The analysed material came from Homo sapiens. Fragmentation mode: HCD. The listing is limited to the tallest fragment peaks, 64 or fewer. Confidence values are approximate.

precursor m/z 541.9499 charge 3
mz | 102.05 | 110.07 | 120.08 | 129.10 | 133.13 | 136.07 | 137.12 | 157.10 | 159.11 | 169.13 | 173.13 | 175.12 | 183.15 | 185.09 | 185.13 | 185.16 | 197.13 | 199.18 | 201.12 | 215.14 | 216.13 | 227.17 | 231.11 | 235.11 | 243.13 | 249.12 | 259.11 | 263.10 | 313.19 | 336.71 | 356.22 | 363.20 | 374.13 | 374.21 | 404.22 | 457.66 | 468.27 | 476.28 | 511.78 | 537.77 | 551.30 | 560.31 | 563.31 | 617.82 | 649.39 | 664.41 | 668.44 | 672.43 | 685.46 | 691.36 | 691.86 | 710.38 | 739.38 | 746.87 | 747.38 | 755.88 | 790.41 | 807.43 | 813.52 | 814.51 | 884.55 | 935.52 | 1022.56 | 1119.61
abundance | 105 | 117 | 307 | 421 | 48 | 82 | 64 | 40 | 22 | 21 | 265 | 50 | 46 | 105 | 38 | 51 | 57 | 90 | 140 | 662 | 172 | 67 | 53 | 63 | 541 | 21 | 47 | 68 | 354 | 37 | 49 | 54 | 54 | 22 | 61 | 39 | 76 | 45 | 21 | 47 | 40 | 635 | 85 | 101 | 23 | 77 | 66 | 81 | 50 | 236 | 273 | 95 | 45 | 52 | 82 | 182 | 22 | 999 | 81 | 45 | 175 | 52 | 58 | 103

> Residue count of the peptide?
The peptide is 14 residues long.

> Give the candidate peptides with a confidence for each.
{"IEFDPSKPFSLTSR": "99%"}

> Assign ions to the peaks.
  102.05 immonium E
  120.08 immonium F
  157.10 internal PS-CO
  173.13 internal SL-CO
  175.12 y(1)
  185.09 internal PS
  201.12 internal SL
  215.14 a(2)
  216.13 internal SK
  235.11 internal FS
  243.13 b(2)
  263.10 internal FD
  313.19 internal PSK
  363.20 y(3)
  404.22 y(7)++
  468.27 y(8)++
  476.28 y(4)
  511.78 y(9)++
  551.30 y(10)-H2O++
  560.31 y(10)++
  563.31 y(5)
  617.82 y(11)++
  691.36 y(12)++
  691.86 y(12)++ M+1
  710.38 y(6)
  746.87 y(13)-H2O++
  747.38 y(13)-H2O++ M+1
  755.88 y(13)++
  790.41 y(7)-NH3
  807.43 y(7)
  935.52 y(8)
  1022.56 y(9)
  1119.61 y(10)

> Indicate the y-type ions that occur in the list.
y1, y3, y4, y5, y6, y7, y8, y9, y10, y11, y12 and y13.

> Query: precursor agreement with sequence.
Expected m/z 541.9508; deviation -1.6 ppm.

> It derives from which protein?
DNA repair endonuclease XPF (ERCC4, Q92889), residues 759 to 772.

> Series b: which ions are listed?
b2.